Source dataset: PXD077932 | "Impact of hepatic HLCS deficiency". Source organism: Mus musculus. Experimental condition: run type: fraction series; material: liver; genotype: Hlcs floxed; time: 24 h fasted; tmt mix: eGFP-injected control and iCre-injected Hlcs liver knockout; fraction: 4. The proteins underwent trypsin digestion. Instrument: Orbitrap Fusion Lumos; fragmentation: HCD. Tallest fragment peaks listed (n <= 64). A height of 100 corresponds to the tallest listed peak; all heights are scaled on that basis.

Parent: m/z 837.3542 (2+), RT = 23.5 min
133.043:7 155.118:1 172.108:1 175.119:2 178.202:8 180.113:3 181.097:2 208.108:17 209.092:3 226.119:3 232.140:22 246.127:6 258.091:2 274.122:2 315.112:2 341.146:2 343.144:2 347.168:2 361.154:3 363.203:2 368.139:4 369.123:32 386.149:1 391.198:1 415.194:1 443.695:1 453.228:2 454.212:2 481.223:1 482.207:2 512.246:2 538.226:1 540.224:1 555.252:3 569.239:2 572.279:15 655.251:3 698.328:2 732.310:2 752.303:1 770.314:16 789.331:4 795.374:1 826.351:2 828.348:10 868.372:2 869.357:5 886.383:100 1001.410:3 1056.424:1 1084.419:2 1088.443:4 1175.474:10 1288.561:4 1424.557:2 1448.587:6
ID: QPC(+57.02)LSSDPGC(+57.02)PQDGR, 99%
Chemical formula: C65H104N22O26S2 | Calculated monoisotopic mass: 1672.6934 Da | Cleavages seen: 12 of 14 | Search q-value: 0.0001 | Neutral mass: 1672.694 Da
Marked peaks:
133.043 7 C(cam) immonium
155.118 1 ?
172.108 1 ?
175.119 2 y1
178.202 8 ?
180.113 3 ?
181.097 2 ?
208.108 17 b2-H2O
209.092 3 b2-NH3
226.119 3 b2
232.140 22 y2
246.127 6 C(+57.02)L-CO internal
258.091 2 PC(+57.02) internal
274.122 2 C(+57.02)L internal
315.112 2 PGC(+57.02) internal
341.146 2 PQD internal
343.144 2 C(+57.02)LS-H2O internal
347.168 2 y3
361.154 3 C(+57.02)LS internal
363.203 2 ?
368.139 4 b3-H2O
369.123 32 b3-NH3
386.149 1 b3
391.198 1 ?
415.194 1 ?
443.695 1 y8++
453.228 2 ?
454.212 2 ?
481.223 1 b4-H2O
482.207 2 b4-NH3
512.246 2 ?
538.226 1 ?
540.224 1 PGC(+57.02)PQ internal
555.252 3 y5-NH3
569.239 2 b5-NH3
572.279 15 y5
655.251 3 PGC(+57.02)PQD internal
698.328 2 ?
732.310 2 y6
752.303 1 ?
770.314 16 b7-H2O
789.331 4 y7
795.374 1 ?
826.351 2 ?
828.348 10 prec-H2O++
868.372 2 y8-H2O
869.357 5 y8-NH3
886.383 100 y8
1001.410 3 y9
1056.424 1 ?
1084.419 2 b10-H2O
1088.443 4 y10
1175.474 10 y11
1288.561 4 y12
1424.557 2 b13-H2O
1448.587 6 y13